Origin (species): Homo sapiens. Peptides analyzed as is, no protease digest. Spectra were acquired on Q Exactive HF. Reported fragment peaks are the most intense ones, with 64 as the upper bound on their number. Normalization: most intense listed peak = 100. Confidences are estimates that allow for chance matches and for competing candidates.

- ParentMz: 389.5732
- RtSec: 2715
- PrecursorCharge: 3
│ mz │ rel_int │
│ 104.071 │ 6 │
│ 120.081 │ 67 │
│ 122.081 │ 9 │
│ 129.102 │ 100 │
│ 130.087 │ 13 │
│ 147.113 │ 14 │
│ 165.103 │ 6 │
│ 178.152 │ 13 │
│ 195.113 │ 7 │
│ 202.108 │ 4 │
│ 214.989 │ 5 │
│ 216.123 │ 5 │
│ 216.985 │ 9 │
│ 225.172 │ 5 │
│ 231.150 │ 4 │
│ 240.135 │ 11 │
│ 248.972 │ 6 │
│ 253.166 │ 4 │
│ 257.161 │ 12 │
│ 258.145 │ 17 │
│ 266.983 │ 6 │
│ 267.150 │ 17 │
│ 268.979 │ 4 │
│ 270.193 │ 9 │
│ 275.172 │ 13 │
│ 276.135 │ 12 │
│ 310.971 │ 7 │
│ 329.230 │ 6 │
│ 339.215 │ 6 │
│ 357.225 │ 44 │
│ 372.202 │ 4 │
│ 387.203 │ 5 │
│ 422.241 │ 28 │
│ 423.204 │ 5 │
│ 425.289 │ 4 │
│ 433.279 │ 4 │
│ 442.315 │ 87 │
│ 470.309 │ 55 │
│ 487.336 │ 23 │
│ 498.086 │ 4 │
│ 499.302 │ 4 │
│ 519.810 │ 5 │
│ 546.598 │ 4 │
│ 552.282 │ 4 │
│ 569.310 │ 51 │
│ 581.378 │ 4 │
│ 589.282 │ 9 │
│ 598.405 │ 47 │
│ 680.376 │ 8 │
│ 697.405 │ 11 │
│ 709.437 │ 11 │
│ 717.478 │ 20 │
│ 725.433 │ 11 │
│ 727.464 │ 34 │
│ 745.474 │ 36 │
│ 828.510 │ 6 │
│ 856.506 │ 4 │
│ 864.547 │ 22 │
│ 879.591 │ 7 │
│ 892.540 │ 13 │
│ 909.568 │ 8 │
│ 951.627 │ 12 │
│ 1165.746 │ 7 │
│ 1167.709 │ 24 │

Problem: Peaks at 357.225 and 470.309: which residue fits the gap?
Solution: A difference of 113.084 is observed; it matches leucine or isoleucine (L/I), residue mass 113.084.

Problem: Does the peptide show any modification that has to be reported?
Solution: The answer is no.

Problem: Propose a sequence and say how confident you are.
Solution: RLSLKFFQK (prob. 99%)

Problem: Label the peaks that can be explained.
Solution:
120.081: immonium F
129.102: y1-H2O
130.087: y1-NH3
147.113: y1
253.166: b2-NH3
257.161: y2-H2O
258.145: y2-NH3
270.193: b2
275.172: y2
276.135: int(FQ)
329.230: a3
339.215: b3-H2O
357.225: b3
422.241: y3
423.204: int(FFQ)
442.315: a4
470.309: b4
552.282: y4-NH3
569.310: y4
581.378: b5-NH3
598.405: b5
680.376: y5-NH3
697.405: y5
717.478: a6
727.464: b6-H2O
745.474: b6
864.547: a7
892.540: b7